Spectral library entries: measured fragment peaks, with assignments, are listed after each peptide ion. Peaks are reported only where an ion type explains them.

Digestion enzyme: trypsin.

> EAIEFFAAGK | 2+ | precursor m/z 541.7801
102.056	17	a1
120.081	29	Imm-F
129.102	100	y1-H2O
147.111	15	y1
183.076	12	b2-H2O
204.134	20	y2
215.139	12	int. IE-CO
219.112	3	int. FA
243.134	21	int. IE
275.172	28	y3
296.161	15	b3-H2O
314.172	4	b3
346.209	29	y4
366.181	8	int. FFA
425.198	10	b4-H2O
433.222	6	y8-NH3²⁺
493.277	32	y5
640.346	59	y6
751.376	18	y7-H2O
769.388	63	y7
882.469	23	y8
Estimated probability: 0.99

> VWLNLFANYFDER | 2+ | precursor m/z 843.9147
120.081	6	Imm-F
136.075	6	Imm-Y
159.091	13	Imm-W
175.119	12	y1
228.132	16	int. LN
258.160	32	a2
272.176	8	int. WL-CO
286.155	60	b2
300.172	6	int. WL
304.161	36	y2
341.219	6	int. LNL
375.203	3	int. NLF
399.240	8	b3
414.213	10	int. WLN
419.184	4	y3
513.282	7	b4
527.296	5	int. WLNL
566.258	7	y4
626.363	6	b5
729.316	10	y5
897.379	3	y7-NH3
914.398	56	y7
1044.445	3	y8-NH3
1061.468	100	y8
1104.550	25	b9-NH3
1174.552	36	y9
1271.568	9	y10-NH3
1288.595	73	y10
1384.650	9	y11-NH3
1401.678	63	y11
Estimated probability: 0.99

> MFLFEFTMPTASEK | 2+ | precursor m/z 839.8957
104.052	8	Imm-M
120.081	36	Imm-F
129.103	15	y1-H2O
251.122	78	a2
277.119	15	int. FE
279.116	86	b2
390.203	7	int. LFE
392.201	33	b3
424.188	6	int. FEF
434.228	9	y4
486.217	8	int. PTASE
614.318	9	y6-H2O
632.324	100	y6
668.315	5	b5
745.362	5	y7-H2O
763.366	35	y7
864.416	44	y8
993.470	7	y9-H2O
1011.482	56	y9
1122.517	11	y10-H2O
1140.525	49	y10
1287.591	44	y11
1400.687	13	y12
Estimated probability: 0.99

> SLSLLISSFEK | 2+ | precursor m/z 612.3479
120.081	45	Imm-F
173.128	100	a2
199.180	10	int. LL-CO
201.123	40	b2
207.113	4	int. SF-CO
227.176	5	int. LL
235.107	4	int. SF
258.145	5	y2-H2O
276.157	6	y2
288.156	16	b3
296.198	6	int. LSL-H2O
314.208	9	int. LSL
383.227	12	b4-H2O
451.186	6	int. SSFE
510.255	13	y4
597.286	37	y5
710.374	47	y6
823.458	51	y7
936.541	13	y8
1023.573	50	y9
Estimated probability: 0.99